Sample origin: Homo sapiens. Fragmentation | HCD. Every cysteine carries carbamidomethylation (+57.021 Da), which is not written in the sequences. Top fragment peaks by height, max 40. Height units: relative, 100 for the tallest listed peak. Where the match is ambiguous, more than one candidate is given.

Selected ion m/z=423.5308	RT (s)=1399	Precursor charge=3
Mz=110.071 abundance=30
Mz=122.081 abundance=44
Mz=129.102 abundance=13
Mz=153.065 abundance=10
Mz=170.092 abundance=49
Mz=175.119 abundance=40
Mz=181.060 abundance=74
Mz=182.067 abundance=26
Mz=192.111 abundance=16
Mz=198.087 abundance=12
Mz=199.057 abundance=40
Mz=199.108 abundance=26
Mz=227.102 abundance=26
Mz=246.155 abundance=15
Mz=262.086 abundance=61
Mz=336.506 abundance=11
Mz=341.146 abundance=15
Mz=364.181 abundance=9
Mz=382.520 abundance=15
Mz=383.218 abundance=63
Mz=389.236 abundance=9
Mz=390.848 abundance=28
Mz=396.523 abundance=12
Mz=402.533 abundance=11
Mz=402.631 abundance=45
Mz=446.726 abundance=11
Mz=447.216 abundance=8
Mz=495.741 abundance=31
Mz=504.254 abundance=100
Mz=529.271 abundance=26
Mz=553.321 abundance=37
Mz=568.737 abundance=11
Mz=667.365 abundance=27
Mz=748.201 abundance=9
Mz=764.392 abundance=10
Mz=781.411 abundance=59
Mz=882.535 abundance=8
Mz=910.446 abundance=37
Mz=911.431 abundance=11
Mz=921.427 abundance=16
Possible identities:
#1 NM[Oxidation]PENNGLHAR - 99%
Elemental formula: C50H81N19O18S; Precursor error: -1.7 ppm; Bonds covered: 8 of 10; Protein match: Lariat debranching enzyme (DBR1, Q9UK59); Species: Homo sapiens; Stretches of unproven order: N1-M2, G7-L8
Fragment matches: {"175.119": "y_1", "246.155": "y_2", "383.218": "y_3", "192.111": "y_3^2", "553.321": "y_5", "667.365": "y_6", "781.411": "y_7", "910.446": "y_8", "504.254": "y_9^2", "336.506": "y_9^3", "262.086": "b_2", "446.726": "y_8-H2O^2", "447.216": "y_8-NH3^2", "495.741": "y_9-NH3^2", "198.087": "b_2-CH4SO", "199.108": "int PE-CO", "227.102": "int PE", "341.146": "int PEN", "110.071": "imm(H)"}